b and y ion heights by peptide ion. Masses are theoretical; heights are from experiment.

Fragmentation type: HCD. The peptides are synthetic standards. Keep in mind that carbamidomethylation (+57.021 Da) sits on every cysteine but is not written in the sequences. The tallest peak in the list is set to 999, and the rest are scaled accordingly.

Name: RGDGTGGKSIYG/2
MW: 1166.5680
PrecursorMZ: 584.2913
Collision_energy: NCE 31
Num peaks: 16
239.103 901 y2+
329.157 280 b3+
352.187 73 y3+
365.186 158 b8++
386.178 37 b4+
408.702 962 b9++
465.244 999 b10++
487.226 134 b5+
544.247 158 b6+
546.775 463 b11++
567.314 37 y5+
601.269 439 b7+
729.364 755 b8+
816.396 317 b9+
839.426 49 y9+
929.480 439 b10+

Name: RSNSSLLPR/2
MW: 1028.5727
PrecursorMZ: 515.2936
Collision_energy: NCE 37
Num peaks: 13
175.119 999 y1+
244.140 20 b2+
272.172 260 y2+
385.256 50 y3+
498.340 50 y4+
532.247 250 b5+
585.372 100 y5+
645.331 549 b6+
672.404 140 y6+
758.416 589 b7+
786.447 210 y7+
855.468 150 b8+
873.479 490 y8+

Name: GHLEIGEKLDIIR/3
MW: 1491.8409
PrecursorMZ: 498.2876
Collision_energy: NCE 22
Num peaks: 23
175.119 40 y1+
195.088 300 b2+
308.172 90 b3+
315.203 30 y5++
379.250 50 y6++
401.287 50 y3+
437.214 80 b4+
472.282 60 y8++
489.274 80 b9++
516.314 160 y4+
528.824 230 y9++
546.788 60 b10++
550.298 50 b5+
593.346 240 y10++
603.330 20 b11++
607.320 30 b6+
629.398 150 y5+
649.888 999 y11++
659.872 20 b12++
736.362 100 b7+
757.493 20 y6+
864.457 30 b8+
943.557 10 y8+

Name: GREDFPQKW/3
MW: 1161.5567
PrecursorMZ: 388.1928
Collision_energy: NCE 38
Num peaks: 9
205.097 60 y1+
214.130 100 b2+
279.655 70 y4++
333.192 240 y2+
343.172 110 b3+
458.199 999 b4+
461.251 30 y3+
558.303 60 y4+
605.268 70 b5+

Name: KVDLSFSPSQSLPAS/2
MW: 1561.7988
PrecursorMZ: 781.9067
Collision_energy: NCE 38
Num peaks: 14
106.050 10 y1+
177.087 80 y2+
228.171 20 b2+
274.140 999 y3+
343.198 60 b3+
387.224 30 y4+
456.282 50 b4+
543.314 50 b5+
690.382 50 b6+
777.414 130 b7+
961.499 20 b9+
1089.557 10 b10+
1176.589 30 b11+
1289.674 10 b12+

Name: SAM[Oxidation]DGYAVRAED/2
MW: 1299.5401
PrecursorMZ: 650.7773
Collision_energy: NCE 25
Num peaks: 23
134.045 10 y1+
159.076 70 b2+
306.112 140 b3+
334.124 40 y3+
421.139 30 b4+
478.160 50 b5+
484.219 10 b9++
490.226 250 y4+
519.737 20 b10++
571.743 999 y10++
584.259 190 b11++
589.294 160 y5+
607.261 70 y11++
641.224 40 b6+
660.331 230 y6+
712.261 40 b7+
811.329 40 b8+
823.394 140 y7+
880.416 100 y8+
967.430 50 b9+
995.443 629 y9+
1038.467 40 b10+
1142.478 70 y10+

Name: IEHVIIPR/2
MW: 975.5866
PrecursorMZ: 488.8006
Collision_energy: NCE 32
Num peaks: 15
175.119 40 y1+
240.134 20 b4++
243.134 80 b2+
272.172 170 y2+
367.737 939 y6++
380.193 420 b3+
385.256 180 y3+
432.259 180 y7++
479.261 110 b4+
498.340 999 y4+
592.345 40 b5+
597.408 849 y5+
705.429 10 b6+
734.467 340 y6+
863.510 90 y7+

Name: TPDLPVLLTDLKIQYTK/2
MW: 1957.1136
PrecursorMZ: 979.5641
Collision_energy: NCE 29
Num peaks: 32
147.113 90 y1+
199.108 70 b2+
248.160 70 y2+
314.135 679 b3+
411.224 120 y3+
427.219 839 b4+
524.271 60 b5+
539.282 140 y4+
623.340 230 b6+
652.366 100 y5+
668.398 70 y11++
736.424 160 b7+
766.458 999 y13++
780.461 110 y6+
823.000 370 y14++
849.508 120 b8+
880.514 220 y15++
893.545 150 y7+
929.040 210 y16++
950.556 40 b9+
1008.572 140 y8+
1065.583 60 b10+
1109.620 430 y9+
1178.667 30 b11+
1222.704 410 y10+
1335.788 300 y11+
1419.846 70 b13+
1434.857 100 y12+
1531.909 959 y13+
1547.904 40 b14+
1710.968 30 b15+
1760.020 40 y15+

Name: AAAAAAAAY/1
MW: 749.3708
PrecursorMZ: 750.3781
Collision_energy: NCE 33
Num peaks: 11
143.081 100 b2+
182.081 40 y1+
214.119 440 b3+
253.118 60 y2+
285.156 679 b4+
324.155 10 y3+
356.193 899 b5+
395.193 10 y4+
427.230 999 b6+
498.267 420 b7+
569.304 40 b8+

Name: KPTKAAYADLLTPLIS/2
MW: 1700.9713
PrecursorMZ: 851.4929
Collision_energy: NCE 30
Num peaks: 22
219.134 240 y2+
226.155 90 b2+
327.203 60 b3+
332.218 30 y3+
429.271 999 y4+
455.298 30 b4+
473.753 70 b9++
526.335 40 b5+
530.295 290 b10++
586.837 190 b11++
597.372 100 b6+
637.361 400 b12++
685.888 529 b13++
742.430 470 b14++
760.435 100 b7+
798.972 180 b15++
831.472 80 b8+
946.499 120 b9+
1059.583 190 b10+
1172.667 360 b11+
1273.715 869 b12+
1483.852 30 b14+

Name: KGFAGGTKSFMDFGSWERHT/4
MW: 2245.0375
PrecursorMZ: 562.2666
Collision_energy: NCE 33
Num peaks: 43
120.066 785 y1+
186.124 178 b2+
207.116 892 y3++
257.124 250 y2+
271.638 36 y4++
333.192 143 b3+
364.677 428 y5++
404.229 250 b4+
408.193 500 y6++
413.226 464 y3+
417.727 178 b9++
436.704 464 y7++
461.251 107 b5+
491.261 178 b10++
510.238 892 y8++
518.272 178 b6+
542.268 785 y4+
556.781 107 b11++
567.752 321 y9++
614.295 999 b12++
614.946 107 y16+++
619.320 428 b7+
633.272 464 y10++
638.625 214 y17+++
663.981 71 b18+++
687.648 143 y18+++
687.829 36 b13++
706.655 392 y19+++
706.806 214 y11++
709.667 36 b19+++
716.340 143 b14++
728.347 607 y5+
747.415 178 b8+
750.322 464 y12++
759.856 36 b15++
814.370 71 y13++
815.379 392 y6+
872.401 535 y7+
921.915 107 y16++
957.434 178 y17++
995.467 36 b18++
1019.469 143 y8+
1134.496 107 y9+

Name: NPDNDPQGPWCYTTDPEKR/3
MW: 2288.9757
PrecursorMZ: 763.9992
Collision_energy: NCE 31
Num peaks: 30
175.119 170 y1+
212.103 140 b2+
265.158 120 y4++
303.214 210 y2+
327.130 90 b3+
373.196 50 y6++
423.719 60 y7++
432.257 30 y3+
441.173 40 b4+
505.251 60 y8++
529.309 999 y4+
556.200 140 b5+
585.266 50 y9++
644.336 100 y5+
678.306 30 y10++
726.832 150 y11++
745.384 200 y6+
755.343 310 y12++
781.311 70 b7+
838.333 150 b8+
846.432 300 y7+
867.899 569 y14++
982.434 30 y16++
1009.495 330 y8+
1039.947 30 y17++
1121.465 40 b10+
1169.526 210 y9+
1355.605 40 y10+
1452.658 30 y11+
1509.679 70 y12+